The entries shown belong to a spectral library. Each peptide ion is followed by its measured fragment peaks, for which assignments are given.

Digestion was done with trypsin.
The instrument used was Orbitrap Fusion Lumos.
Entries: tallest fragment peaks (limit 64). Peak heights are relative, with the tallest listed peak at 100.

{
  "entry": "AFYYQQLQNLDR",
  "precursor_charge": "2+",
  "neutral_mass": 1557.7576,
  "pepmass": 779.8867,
  "mz_values": [136.071, 143.118, 147.113, 171.113, 175.119, 183.149, 191.118, 211.144, 219.113, 226.119, 244.130, 246.157, 268.166, 292.130, 301.113, 312.157, 317.195, 327.132, 345.250, 355.484, 382.177, 397.210, 467.237, 495.228, 512.255, 517.271, 532.290, 551.266, 568.295, 597.273, 612.312, 613.318, 629.337, 630.339, 644.295, 645.324, 758.414, 761.377, 762.382, 795.366, 869.445, 875.425, 876.424, 878.418, 886.475, 911.517, 997.504, 1005.462, 1006.460, 1014.530, 1045.475, 1046.463, 1061.481, 1062.484, 1063.488, 1133.580, 1175.572, 1176.574, 1177.583, 1255.614, 1257.598, 1272.621, 1273.620, 1340.661],
  "intensity_values": [21, 5, 4, 8, 20, 30, 9, 11, 8, 3, 5, 5, 9, 4, 4, 3, 7, 4, 3, 5, 3, 5, 3, 5, 5, 5, 4, 3, 6, 5, 4, 9, 25, 56, 4, 8, 12, 8, 13, 6, 5, 5, 18, 11, 11, 3, 9, 4, 10, 18, 4, 3, 9, 24, 81, 7, 4, 11, 40, 5, 4, 15, 100, 5],
  "ion": ["", "", "", "", "y1", "", "a2", "", "b2", "", "", "", "", "", "", "", "", "", "", "", "b3", "", "", "", "", "y4", "", "", "", "", "", "", "", "", "", "y5", "y6", "", "", "", "y7-NH3", "", "", "", "y7", "", "y8-NH3", "", "", "y8", "", "", "", "", "", "", "", "", "y9", "", "", "", "", "y10"]
}
Assignment confidence: almost certain, 99%